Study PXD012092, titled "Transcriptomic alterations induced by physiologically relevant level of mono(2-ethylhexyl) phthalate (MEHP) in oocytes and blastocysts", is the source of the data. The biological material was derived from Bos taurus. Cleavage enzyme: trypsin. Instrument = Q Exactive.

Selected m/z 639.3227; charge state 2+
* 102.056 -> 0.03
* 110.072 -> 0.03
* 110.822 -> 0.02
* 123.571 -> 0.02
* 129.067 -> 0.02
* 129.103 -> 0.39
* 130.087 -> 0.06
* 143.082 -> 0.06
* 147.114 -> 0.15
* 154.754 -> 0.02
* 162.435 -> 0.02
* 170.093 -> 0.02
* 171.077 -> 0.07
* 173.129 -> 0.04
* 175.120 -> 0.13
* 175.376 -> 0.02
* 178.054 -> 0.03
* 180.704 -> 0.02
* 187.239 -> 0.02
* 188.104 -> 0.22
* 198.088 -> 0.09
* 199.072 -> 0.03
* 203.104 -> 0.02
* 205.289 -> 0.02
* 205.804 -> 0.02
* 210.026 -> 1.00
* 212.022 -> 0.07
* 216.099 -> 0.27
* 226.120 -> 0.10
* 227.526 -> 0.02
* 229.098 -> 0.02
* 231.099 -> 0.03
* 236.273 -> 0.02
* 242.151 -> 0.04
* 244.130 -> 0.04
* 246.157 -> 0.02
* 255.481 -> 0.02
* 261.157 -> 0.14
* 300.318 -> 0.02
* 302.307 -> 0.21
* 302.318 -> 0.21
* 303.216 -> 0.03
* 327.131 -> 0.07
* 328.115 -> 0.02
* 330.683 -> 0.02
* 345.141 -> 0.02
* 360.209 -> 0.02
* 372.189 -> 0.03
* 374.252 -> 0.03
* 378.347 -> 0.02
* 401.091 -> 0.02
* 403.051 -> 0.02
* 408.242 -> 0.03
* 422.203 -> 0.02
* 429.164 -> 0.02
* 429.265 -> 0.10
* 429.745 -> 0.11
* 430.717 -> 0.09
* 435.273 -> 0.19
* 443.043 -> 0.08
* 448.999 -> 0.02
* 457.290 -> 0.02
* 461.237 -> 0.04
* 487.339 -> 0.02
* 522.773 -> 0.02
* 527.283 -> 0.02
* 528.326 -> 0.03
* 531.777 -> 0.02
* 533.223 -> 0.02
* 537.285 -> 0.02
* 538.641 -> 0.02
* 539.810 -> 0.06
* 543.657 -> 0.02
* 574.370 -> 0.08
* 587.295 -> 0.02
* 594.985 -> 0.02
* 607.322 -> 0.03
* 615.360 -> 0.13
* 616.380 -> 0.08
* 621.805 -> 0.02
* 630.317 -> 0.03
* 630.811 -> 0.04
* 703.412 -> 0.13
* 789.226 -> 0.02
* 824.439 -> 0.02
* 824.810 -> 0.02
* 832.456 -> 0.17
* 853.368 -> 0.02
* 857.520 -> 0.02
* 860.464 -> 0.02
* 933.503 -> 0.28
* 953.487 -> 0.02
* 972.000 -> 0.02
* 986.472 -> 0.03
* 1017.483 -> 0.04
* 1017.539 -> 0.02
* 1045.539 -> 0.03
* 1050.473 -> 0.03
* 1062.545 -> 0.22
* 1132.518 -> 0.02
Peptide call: NTETEESLAKR, probability 99%
Modifications: none
Molecular formula: C51H88N16O22
Calculated monoisotopic mass: 1276.6259 Da
Mass error: +3.9 ppm
Explained intensity: 30%
Source protein: Guanylate kinase (GUK1, P46195)
Location: 138-148
Stretches of unproven order: N1-T2
Labelled peaks: 933.503 y8; 216.099 b2; 1062.545 y9; 188.104 a2; 832.456 y7; 703.412 y6; 175.120 y1; 198.088 b2-H2O; 574.370 y5; 327.131 b3-H2O; 630.811 parent-NH3^2; 374.252 y3; 630.317 parent-H2O^2; 199.072 b2-NH3; 303.216 y2; 102.056 Imm-E; 522.773 y9-H2O^2; 345.141 b3; 429.164 b4-NH3; 487.339 y4; 531.777 y9^2; 328.115 b3-NH3